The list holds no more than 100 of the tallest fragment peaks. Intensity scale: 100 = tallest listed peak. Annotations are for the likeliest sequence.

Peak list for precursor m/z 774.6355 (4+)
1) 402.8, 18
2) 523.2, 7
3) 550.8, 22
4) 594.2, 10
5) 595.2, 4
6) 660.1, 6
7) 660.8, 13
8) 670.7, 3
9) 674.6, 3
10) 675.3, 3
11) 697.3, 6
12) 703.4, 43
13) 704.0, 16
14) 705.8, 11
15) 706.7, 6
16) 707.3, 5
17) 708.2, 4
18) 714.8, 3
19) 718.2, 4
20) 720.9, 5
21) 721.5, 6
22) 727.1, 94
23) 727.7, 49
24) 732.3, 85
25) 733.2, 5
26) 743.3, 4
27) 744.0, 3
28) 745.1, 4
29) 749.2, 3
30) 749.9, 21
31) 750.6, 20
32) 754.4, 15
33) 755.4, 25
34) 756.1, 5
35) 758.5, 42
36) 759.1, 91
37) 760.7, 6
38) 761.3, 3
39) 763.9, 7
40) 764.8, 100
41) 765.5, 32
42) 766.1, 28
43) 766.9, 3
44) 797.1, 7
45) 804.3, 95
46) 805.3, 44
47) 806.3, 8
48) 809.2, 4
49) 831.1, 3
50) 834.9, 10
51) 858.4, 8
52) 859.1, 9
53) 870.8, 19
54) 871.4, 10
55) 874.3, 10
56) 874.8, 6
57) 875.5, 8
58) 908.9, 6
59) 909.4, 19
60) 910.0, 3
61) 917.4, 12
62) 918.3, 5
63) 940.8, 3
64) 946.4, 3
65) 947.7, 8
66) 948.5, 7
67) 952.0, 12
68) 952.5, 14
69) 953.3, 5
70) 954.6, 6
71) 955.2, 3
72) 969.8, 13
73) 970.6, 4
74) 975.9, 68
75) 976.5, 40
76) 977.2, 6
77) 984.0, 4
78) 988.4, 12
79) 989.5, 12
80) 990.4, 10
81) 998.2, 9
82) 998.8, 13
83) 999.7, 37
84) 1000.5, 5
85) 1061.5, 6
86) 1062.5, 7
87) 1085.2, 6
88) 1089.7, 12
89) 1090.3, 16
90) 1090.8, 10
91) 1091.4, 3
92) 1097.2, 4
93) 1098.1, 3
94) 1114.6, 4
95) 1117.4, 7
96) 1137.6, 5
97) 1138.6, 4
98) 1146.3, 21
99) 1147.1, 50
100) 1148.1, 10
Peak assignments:
  523.2 y4
  594.2 y5 +A
  707.3 y6 +L
  804.3 y7 +P
  402.8 y7++
  917.4 y8 +L
  988.4 y9 +A
  998.8 y18++
  909.4 y24+++
  975.9 y26+++ +AE
  999.7 y27+++ +A
  550.8 b10++
  703.4 b19+++
  1090.3 b20++ +A
  727.1 b20+++
  764.8 b21+++ +L
  595.2 y5 isotope
  805.3 y7 isotope
  918.3 y8 isotope
Leading candidate: VAAEDWKKGDTFSCM(+15.99)VGHEALPLAFTQK, probability 98%
Modified residues: oxidation on M15; Formula: C138H211N35O42S2; Calculated mass: 3094.4892 Da; Intensity explained: 39%; Backbone bonds with an ion: 10 of 27; Protein: Immunoglobulin heavy constant alpha 1 (IGHA1, P01876); Order taken from the database: A3-E4, D5-D10, T11-E19, F25-K28

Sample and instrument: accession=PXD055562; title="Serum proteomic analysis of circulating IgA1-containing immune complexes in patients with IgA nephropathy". The sample was obtained from Homo sapiens. Enzymatic digestion was performed using trypsin. The experiment used LTQ Orbitrap Velos as its mass spectrometer. The fragment scans are low resolution (about ±0.5 m/z).